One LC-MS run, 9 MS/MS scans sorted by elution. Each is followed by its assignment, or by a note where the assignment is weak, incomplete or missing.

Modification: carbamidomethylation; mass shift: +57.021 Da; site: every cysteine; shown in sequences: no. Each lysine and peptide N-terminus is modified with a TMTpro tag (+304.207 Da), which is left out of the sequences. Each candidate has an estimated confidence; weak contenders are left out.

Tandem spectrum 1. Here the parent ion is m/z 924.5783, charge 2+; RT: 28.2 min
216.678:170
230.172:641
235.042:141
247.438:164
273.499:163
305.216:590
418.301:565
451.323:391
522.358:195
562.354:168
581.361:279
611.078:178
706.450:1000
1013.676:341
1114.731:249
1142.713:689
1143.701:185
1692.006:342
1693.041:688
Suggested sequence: LYKEPSAK
Conf.: firm, 99%
Calculated monoisotopic mass: 1847.1338 Da
Bond coverage: 6 of 7
Residues the ladder does not order: P5-S6
Fragment annotation: 451.323 = y1 | 522.358 = y2 | 706.450 = y4 | 418.301 = b1 | 581.361 = b2 | 1013.676 = b3 | 1142.713 = b4 | 562.354 = KE internal | 305.216 = intact tag

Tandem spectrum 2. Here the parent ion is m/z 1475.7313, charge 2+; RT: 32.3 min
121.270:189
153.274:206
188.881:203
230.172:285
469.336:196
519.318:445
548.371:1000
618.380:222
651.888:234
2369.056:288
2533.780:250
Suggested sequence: VDVYDEGSYTCSVQTQHEPK
Conf.: tentative, 60%
Fragment annotation: 548.371 = y2 | 519.318 = b2 | 618.380 = b3

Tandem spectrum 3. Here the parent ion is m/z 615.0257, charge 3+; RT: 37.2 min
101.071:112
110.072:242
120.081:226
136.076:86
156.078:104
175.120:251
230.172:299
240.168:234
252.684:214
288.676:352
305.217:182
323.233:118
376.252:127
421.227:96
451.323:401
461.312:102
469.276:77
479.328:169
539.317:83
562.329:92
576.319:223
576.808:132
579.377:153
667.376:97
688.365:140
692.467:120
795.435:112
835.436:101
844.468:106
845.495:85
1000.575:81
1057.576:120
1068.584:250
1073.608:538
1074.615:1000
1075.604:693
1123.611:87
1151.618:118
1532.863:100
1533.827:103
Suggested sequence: RGEFVEEIQK
Conf.: good, 90%
Calculated monoisotopic mass: 1842.0496 Da
Bond coverage: 4 of 9
From protein: Inactive 2'-5' oligoadenylate synthetase 1C (Oas1c, Q924S2)
Protein's organism: Mus musculus
Residues the ladder does not order: G2-E7
Fragment annotation: 451.323 = y1 | 579.377 = y2 | 692.467 = y3 | 461.312 = b1 | 1151.618 = b7 | 576.319 = b7^2 | 688.365 = b9-17^2 | 1123.611 = a7 | 101.071 = imm. Q | 120.081 = imm. F | 305.217 = intact tag

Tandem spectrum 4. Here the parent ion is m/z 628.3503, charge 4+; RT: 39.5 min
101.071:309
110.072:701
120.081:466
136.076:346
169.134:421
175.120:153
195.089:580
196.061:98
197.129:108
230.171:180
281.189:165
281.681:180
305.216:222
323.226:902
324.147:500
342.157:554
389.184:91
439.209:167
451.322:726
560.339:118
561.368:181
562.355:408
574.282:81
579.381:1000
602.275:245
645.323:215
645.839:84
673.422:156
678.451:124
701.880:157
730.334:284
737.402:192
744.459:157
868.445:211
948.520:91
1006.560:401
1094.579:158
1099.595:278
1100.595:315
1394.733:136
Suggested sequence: HGFPYQPSALAFDPVQK
Conf.: firm, 99%
Calculated monoisotopic mass: 2509.3615 Da
Bond coverage: 6 of 16
From protein: Syntaxin-binding protein 5 (Stxbp5, Q8K400)
Protein's organism: Mus musculus
Residues the ladder does not order: H1-L10, F12-D13
Fragment annotation: 451.322 = y1 | 579.381 = y2 | 678.451 = y3 | 701.880 = b10^2 | 737.402 = b11^2 | 868.445 = b13^2 | 561.368 = y2-18 | 562.355 = y2-17 | 281.681 = y2-17^2 | 169.134 = PV-28 internal | 197.129 = PV internal | 389.184 = PYQ internal | 101.071 = imm. Q | 110.072 = imm. H | 120.081 = imm. F | 136.076 = imm. Y | 305.216 = intact tag

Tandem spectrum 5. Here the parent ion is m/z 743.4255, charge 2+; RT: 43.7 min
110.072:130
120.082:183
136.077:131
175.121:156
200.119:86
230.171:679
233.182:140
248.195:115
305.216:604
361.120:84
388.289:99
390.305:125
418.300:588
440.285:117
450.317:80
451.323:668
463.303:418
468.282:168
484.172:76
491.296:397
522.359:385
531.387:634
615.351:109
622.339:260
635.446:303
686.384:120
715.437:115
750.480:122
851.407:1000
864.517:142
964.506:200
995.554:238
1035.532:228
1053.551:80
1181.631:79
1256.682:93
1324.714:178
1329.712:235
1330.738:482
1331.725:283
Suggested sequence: WMNDLAK
Conf.: firm, 99%
Calculated monoisotopic mass: 1484.8307 Da
Bond coverage: 6 of 6
Residues the ladder does not order: none
Fragment annotation: 451.323 = y1 | 522.359 = y2 | 635.446 = y3 | 750.480 = y4 | 864.517 = y5 | 995.554 = y6 | 491.296 = b1 | 622.339 = b2 | 851.407 = b4 | 1035.532 = b6 | 463.303 = a1 | 361.120 = MND internal | 305.216 = intact tag

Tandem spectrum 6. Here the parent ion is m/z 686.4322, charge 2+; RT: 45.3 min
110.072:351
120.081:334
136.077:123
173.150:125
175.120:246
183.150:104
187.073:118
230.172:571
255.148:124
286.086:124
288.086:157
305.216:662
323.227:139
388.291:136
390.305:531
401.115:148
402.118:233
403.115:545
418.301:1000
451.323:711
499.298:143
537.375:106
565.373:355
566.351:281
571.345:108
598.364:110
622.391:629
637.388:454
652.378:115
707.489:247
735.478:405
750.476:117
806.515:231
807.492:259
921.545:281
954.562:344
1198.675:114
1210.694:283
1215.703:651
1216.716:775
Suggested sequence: LFGIADK
Conf.: firm, 99%
Calculated monoisotopic mass: 1370.8419 Da
Bond coverage: 6 of 6
From protein: Histidine--tRNA ligase, mitochondrial (Hars2, Q99KK9)
Protein's organism: Mus musculus
Residues the ladder does not order: none
Fragment annotation: 451.323 = y1 | 566.351 = y2 | 637.388 = y3 | 750.476 = y4 | 807.492 = y5 | 954.562 = y6 | 418.301 = b1 | 565.373 = b2 | 622.391 = b3 | 735.478 = b4 | 806.515 = b5 | 921.545 = b6 | 390.305 = a1 | 537.375 = a2 | 187.073 = AD internal | 120.081 = imm. F | 305.216 = intact tag

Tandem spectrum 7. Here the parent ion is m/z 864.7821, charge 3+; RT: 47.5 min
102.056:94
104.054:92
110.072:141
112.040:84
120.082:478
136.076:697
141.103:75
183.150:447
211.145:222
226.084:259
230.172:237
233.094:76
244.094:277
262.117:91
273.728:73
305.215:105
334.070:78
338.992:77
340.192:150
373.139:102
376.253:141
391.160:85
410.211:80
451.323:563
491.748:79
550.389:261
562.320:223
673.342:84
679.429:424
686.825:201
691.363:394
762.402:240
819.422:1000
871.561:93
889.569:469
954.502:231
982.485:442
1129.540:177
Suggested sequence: AFMDVNGEIEINM[Oxidation]LDEK
Conf.: tentative, 60%
Close rivals: AANEAGYFNEEMAPIEVK via the M+1 peak, speculative, 15%
Another sequence also explains some of the peaks.
Fragment annotation, assuming the first: 451.323 = y1 | 376.253 = b1 | 982.485 = b6 | 954.502 = a6 | 102.056 = imm. E | 104.054 = imm. M | 120.082 = imm. F | 305.215 = intact tag

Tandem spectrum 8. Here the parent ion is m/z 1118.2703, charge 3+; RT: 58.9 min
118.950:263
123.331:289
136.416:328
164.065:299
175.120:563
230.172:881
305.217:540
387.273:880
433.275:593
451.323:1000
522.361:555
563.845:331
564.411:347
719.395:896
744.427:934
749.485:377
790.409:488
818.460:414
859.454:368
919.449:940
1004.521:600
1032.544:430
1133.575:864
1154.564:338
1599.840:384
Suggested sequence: QQNDELTTLADEAQSLKDEIDVLR
Conf.: good, 90%
Calculated monoisotopic mass: 3351.7655 Da
Bond coverage: 9 of 23
From protein: Protein Hook homolog 3 (Hook3, Q8BUK6)
Protein's organism: Mus musculus
Residues the ladder does not order: Q2-D4, T8-K17, E19-D21, V22-L23
Fragment annotation: 175.120 = y1 | 387.273 = y3 | 744.427 = y6 | 859.454 = y7 | 433.275 = b1 | 790.409 = b4 | 919.449 = b5 | 1032.544 = b6 | 1133.575 = b7 | 305.217 = intact tag

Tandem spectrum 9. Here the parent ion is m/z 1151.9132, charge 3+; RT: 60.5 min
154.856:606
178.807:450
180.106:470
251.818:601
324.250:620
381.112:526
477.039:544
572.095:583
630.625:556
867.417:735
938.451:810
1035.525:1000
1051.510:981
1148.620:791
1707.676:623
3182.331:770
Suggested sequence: GSLSGSNAGITSIEFDSAGAYLLAASNDFASR
Conf.: tentative, 60%
Fragment annotation: 1051.510 = y10 | 938.451 = y18^2 | 1035.525 = b9 | 1148.620 = b10

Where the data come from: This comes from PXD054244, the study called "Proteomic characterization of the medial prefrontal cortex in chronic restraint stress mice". Taxonomy: Mus musculus. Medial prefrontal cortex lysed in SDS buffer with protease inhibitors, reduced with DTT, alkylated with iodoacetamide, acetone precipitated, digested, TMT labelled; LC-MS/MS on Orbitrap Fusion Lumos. The sample: material: medial prefrontal cortex. Peptides were produced with trypsin as the protease. Instrument | Orbitrap Fusion Lumos.